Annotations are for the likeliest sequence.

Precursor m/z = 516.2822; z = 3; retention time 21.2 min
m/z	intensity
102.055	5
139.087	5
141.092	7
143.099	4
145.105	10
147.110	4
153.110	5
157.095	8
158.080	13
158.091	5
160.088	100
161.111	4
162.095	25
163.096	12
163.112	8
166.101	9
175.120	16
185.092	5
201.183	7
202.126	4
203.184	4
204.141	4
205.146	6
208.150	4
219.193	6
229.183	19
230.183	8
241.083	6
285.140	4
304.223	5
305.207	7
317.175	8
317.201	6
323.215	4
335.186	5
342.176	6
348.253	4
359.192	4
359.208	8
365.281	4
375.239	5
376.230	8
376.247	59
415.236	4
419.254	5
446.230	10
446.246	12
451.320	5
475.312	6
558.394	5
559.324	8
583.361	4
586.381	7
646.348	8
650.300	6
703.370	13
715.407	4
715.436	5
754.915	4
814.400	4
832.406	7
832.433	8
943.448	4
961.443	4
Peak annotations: 102.055 (imm. E) | 158.091 (y1-NH3) | 175.120 (y1) | 342.176 (y3-NH3) | 348.253 (a1) | 359.208 (y3) | 376.247 (b1) | 446.230 (y4) | 558.394 (a3) | 559.324 (y5) | 586.381 (b3) | 646.348 (y6) | 703.370 (y7) | 715.436 (b4) | 814.400 (y8-H2O) | 832.406 (y8) | 943.448 (y9-H2O) | 961.443 (y9)
Best match: (itraq8)-APLEEGSLSPSR
Conf.: secure
Next best: n/a
Mods: an iTRAQ 8-plex tag on the N-terminus
Elemental formula: C59[13C]7H111N18[15N]O23
Monoisotopic mass: 1545.8305 Da
Error: -3.7 ppm
Bond coverage: 9 of 11
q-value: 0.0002
Neutral mass: 1545.825 Da

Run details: Sample: Mus musculus. Protein digestion was performed with trypsin. The instrument was TripleTOF 5600.